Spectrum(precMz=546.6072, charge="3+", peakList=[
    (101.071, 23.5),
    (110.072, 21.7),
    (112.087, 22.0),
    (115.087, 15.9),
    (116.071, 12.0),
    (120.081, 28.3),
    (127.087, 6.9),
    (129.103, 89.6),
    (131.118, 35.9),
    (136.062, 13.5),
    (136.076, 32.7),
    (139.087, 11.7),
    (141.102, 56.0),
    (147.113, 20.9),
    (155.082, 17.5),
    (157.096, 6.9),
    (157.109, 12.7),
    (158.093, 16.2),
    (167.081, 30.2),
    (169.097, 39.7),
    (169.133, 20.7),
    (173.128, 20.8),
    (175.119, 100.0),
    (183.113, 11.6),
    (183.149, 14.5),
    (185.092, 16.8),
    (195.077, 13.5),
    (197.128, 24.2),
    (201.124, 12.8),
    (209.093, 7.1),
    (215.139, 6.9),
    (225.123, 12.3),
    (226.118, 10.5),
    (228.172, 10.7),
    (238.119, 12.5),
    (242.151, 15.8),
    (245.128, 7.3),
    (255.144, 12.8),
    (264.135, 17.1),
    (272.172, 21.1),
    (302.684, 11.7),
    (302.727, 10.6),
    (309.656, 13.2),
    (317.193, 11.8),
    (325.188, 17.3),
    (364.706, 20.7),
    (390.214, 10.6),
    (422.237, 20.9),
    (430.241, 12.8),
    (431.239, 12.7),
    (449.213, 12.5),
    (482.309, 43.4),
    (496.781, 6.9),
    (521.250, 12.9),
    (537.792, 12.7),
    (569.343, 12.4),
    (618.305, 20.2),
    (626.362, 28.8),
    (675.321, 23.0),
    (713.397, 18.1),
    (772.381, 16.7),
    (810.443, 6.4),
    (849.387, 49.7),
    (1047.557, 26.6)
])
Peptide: APPVQPAS[Phospho]PSGSPLPR
Confidence: confident
Molecular formula: C69H113N20O24P | Monoisotopic mass: 1636.7974 Da | Mass error: +1.4 ppm | Bonds covered: 8 of 15 | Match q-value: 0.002 | Protein: Meiotically up-regulated 72 protein (NCU09079, V5IPY0) | Location: 337-352 | Specificity: one end was not made by the enzyme
What each peak is: y1 at 175.119, a2 at 141.102, y4 at 482.309, b2 at 169.097, y6 at 626.362, y11-H3PO4 at 1047.557, imm Q at 101.071, imm R-NH3 at 112.087, y2 at 272.172, PPVQ internal at 422.237, y7 at 713.397, PVQ internal at 325.188, y1-NH3 at 158.093, y2-NH3 at 255.144, y1-H2O at 157.109, y5 at 569.343, y8 at 810.443

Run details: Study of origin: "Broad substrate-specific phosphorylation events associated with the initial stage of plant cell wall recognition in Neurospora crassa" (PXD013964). The sample material stems from Neurospora crassa. Cleaved with trypsin. Recorded on Q Exactive.